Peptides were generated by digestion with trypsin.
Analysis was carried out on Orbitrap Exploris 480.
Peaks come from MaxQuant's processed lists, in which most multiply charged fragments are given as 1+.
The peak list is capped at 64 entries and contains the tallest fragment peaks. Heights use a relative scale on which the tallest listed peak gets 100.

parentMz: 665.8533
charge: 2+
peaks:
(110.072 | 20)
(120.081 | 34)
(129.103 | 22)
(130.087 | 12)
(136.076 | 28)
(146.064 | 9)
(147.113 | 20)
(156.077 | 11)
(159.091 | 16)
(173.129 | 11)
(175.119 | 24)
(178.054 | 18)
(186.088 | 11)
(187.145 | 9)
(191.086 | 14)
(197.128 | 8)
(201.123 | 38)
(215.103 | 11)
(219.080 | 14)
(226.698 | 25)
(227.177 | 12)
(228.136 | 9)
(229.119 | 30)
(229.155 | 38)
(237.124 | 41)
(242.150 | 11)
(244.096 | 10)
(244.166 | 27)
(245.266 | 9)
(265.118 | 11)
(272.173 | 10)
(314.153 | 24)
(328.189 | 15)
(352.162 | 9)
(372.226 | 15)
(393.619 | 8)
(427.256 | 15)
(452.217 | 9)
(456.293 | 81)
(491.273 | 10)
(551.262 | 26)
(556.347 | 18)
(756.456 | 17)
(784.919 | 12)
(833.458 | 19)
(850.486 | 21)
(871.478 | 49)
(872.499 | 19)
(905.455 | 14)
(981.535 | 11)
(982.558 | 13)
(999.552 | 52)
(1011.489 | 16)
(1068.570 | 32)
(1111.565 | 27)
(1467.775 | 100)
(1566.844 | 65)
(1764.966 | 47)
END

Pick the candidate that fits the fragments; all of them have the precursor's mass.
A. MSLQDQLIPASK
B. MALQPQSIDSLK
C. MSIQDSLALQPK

Option C. Per candidate, the matched b and y ions number 5 for A, 1 for B and 8 for C.

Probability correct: 99%
Fragment ions:
147.11,y1
244.17,y2
372.23,y3
556.35,y5
756.46,y7
871.48,y8
999.55,y9
219.08,b2
129.10,y1-18
130.09,y1-17
981.54,y9-18
491.27,y9-18^2+
314.15,b3-18
191.09,a2